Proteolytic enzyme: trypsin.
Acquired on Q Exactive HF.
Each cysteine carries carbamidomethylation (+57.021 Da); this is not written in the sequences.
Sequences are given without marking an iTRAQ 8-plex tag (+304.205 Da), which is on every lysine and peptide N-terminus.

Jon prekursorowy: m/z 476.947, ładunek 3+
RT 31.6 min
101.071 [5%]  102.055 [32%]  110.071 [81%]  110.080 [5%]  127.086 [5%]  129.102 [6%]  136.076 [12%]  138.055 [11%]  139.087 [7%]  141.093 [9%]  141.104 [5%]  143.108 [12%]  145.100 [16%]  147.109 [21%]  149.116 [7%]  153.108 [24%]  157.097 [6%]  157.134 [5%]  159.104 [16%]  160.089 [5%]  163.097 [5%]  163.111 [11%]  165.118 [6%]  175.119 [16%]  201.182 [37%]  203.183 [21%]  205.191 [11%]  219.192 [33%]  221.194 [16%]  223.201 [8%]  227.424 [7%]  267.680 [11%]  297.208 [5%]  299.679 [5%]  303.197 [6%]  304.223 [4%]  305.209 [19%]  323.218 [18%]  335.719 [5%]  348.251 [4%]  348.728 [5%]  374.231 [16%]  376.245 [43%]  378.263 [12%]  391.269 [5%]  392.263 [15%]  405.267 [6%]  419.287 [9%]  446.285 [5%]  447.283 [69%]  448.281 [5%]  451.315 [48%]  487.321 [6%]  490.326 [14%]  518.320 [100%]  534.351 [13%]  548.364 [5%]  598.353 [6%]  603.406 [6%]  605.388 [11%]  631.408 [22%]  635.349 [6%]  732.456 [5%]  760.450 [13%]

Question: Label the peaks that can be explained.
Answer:
451.315  y1
598.353  y2
299.679  y2^2+
376.245  b1
447.283  b2
518.320  b3
631.408  b4
760.450  b5
534.351  y2-64
267.680  y2-64^2+
605.388  y3-64
348.251  a1
419.287  a2
490.326  a3
603.406  a4
732.456  a5
102.055  immonium E
305.209  tag ion

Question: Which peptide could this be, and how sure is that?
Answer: AAALEAM(ox)K
Certainty: high